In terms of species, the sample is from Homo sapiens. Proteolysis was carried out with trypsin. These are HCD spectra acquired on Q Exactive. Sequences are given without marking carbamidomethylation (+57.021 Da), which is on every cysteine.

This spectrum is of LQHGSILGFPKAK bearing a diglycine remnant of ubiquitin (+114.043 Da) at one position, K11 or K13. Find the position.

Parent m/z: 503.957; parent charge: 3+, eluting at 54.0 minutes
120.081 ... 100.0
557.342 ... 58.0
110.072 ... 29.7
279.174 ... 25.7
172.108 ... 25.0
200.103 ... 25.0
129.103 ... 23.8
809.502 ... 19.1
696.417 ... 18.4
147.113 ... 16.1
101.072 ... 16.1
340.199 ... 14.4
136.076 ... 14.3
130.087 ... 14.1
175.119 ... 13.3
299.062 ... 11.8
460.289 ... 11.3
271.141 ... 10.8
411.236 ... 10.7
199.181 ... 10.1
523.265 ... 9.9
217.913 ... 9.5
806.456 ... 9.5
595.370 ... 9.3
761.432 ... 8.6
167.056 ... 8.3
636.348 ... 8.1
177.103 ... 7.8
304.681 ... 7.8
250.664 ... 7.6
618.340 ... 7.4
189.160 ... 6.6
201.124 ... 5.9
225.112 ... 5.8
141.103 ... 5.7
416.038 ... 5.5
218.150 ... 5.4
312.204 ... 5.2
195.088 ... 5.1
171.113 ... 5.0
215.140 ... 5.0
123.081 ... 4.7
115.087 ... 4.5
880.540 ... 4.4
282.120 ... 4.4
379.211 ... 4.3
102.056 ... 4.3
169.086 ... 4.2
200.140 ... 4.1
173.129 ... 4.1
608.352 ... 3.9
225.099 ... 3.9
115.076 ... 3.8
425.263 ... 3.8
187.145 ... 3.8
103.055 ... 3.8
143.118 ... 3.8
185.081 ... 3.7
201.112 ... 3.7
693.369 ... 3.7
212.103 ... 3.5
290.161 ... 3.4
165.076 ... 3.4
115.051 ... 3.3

So it is K11: LQHGSILGFPK(+114.04)AK. When tested against y1 at 147.113 and y2 at 218.150, the placement at K11 holds and the placement at K13 does not.

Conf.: 0.99
Annotation: 101.07 = immonium Q | 110.07 = immonium H | 120.08 = immonium F | 129.10 = y1-H2O | 130.09 = y1-NH3 | 143.12 = internal LG-CO | 147.11 = y1 | 171.11 = internal LG | 195.09 = internal HG | 200.14 = y2-H2O | 201.12 = y2-NH3 | 218.15 = y2 | 279.17 = y4++ | 282.12 = internal HGS | 312.20 = internal PK(+114.04)-CO | 340.20 = internal PK(+114.04) | 379.21 = b3 | 411.24 = internal PK(+114.04)A | 460.29 = y3 | 523.27 = b5 | 557.34 = y4 | 608.35 = a6 | 618.34 = b6-H2O | 636.35 = b6 | 761.43 = y6 | 806.46 = b8